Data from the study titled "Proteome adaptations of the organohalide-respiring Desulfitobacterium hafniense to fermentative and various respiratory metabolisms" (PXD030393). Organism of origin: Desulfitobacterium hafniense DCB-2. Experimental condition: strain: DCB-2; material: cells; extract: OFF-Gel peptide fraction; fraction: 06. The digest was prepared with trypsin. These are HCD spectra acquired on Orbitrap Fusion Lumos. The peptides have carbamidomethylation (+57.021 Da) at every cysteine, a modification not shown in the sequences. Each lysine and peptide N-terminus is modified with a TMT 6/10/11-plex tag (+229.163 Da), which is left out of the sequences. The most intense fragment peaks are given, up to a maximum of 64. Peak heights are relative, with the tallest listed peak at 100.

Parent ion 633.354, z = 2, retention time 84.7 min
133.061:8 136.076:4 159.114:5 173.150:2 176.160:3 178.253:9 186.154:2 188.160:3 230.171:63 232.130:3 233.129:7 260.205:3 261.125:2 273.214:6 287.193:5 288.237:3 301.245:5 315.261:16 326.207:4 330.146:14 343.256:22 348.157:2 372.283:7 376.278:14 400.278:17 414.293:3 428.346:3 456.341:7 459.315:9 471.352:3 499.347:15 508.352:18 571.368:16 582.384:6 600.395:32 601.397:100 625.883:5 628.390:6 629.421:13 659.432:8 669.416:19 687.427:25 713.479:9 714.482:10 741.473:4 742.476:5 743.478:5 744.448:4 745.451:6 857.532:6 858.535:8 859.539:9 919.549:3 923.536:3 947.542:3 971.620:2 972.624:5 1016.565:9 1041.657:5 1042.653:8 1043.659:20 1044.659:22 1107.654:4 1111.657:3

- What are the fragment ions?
  - 133.06: y1 +N
- 232.13: y2 +V
- 287.19: b1 +G
- 400.28: b2 +I
- 499.35: b3 +V
- 600.40: b4 +T
- 687.43: b5 +S
- 947.54: b7 +PY
- 582.38: b4-H2O
- 669.42: b5-H2O
- 1016.57: b8-H2O
- 372.28: a2
- 471.35: a3
- 659.43: a5
- 919.55: a7
- 330.15: internal SPY-H2O
- 348.16: internal SPY
- 136.08: Y immonium
- 230.17: cleaved tag

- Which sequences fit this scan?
  1. GIVTSPYSVN - high

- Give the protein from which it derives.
  Methylthioribose-1-phosphate isomerase (mtnA, B8FRM1), residues 328 to 337.

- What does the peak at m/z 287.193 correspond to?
  m/z 287.193 = b1; the first residue (G), charge 1+.

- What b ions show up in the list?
  b1, b2, b3, b4, b5 and b7.

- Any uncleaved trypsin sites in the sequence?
  No.